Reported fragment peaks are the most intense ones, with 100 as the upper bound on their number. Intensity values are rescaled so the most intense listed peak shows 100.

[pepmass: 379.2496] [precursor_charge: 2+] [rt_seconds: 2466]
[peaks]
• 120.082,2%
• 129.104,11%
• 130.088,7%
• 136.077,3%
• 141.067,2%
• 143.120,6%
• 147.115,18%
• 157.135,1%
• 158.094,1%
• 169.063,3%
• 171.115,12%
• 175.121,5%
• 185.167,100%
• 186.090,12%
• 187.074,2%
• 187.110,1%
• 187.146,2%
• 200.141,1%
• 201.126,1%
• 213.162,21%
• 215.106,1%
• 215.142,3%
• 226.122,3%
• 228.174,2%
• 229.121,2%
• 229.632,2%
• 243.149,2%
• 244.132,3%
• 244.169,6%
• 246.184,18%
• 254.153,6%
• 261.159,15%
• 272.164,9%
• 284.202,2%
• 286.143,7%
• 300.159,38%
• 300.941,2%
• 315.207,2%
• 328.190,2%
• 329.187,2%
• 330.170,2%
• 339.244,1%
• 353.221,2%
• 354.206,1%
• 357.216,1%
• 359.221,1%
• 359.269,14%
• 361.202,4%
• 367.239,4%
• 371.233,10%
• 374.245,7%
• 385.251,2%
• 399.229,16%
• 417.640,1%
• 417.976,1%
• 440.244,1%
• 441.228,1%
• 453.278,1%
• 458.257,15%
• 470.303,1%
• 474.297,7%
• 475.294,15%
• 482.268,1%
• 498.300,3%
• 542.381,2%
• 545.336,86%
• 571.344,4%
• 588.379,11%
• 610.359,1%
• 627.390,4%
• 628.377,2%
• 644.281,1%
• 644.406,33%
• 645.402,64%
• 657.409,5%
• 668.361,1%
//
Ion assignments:
129.104	y1-H2O
130.088	y1-NH3
143.120	internal VA-CO
147.115	y1
171.115	internal VA
185.167	a2
187.074	internal AD
201.126	internal DL-CO
213.162	b2
228.174	y2-H2O
229.121	internal DL
246.184	y2
284.202	b3
286.143	internal VAD
300.159	internal ADL
328.190	internal DLV
359.269	y3
371.233	a4
399.229	b4
474.297	y4
545.336	y5
644.406	y6
Proposed peptides: {"LVADLVK": "very high"}
Elemental formula: C35H64N8O10 | Precursor error: +13.3 ppm | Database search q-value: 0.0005 | Neutral mass: 756.485 Da | Order not fixed by the main ion series: none

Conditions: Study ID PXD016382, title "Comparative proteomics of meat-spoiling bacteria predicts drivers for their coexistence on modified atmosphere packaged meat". Sample conditions: material: bacterial cells; medium: meat simulation medium; time: exponential growth phase. The digestion used trypsin. Mass spectrometer Q Exactive HF-X, fragmentation HCD.